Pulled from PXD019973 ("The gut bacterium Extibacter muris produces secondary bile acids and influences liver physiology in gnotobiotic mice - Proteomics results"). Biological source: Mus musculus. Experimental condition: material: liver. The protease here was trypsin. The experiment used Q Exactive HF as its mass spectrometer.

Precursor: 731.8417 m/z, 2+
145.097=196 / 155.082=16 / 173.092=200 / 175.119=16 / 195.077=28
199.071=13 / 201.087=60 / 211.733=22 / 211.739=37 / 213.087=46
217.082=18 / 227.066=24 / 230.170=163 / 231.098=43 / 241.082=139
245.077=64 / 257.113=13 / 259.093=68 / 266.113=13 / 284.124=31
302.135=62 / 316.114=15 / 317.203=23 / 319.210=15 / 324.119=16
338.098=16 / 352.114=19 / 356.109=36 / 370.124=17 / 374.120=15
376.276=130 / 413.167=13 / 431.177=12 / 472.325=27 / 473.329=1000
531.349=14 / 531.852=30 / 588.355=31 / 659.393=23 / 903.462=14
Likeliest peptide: TAEEEDEADPK[TMT6plex]
P(correct): 0.99
Mods: a TMT 6/10/11-plex tag on K11
Molecular formula: C57[13C]4H96N13[15N]O27
Theoretical neutral mass: 1461.6674 Da
Precursor mass error: +1.0 ppm
Explained intensity: 88%
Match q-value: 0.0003
Neutral mass: 1461.669 Da
Peak labels: a2 = 145.097; b2-H2O = 155.082; b2 = 173.092; internal AE = 201.087; internal DP = 213.087; internal ED-CO = 217.082; internal ED-H2O = 227.066; intact tag = 230.170; internal EE-CO = 231.098; internal EE-H2O = 241.082; internal ED = 245.077; internal EE = 259.093; b3-H2O = 284.124; b3 = 302.135; internal DEA = 316.114; internal EED-H2O = 356.109; internal EED = 374.120; y1 = 376.276; b4-H2O = 413.167; b4 = 431.177; y2 = 473.329; y3 = 588.355; y4 = 659.393; y6 = 903.462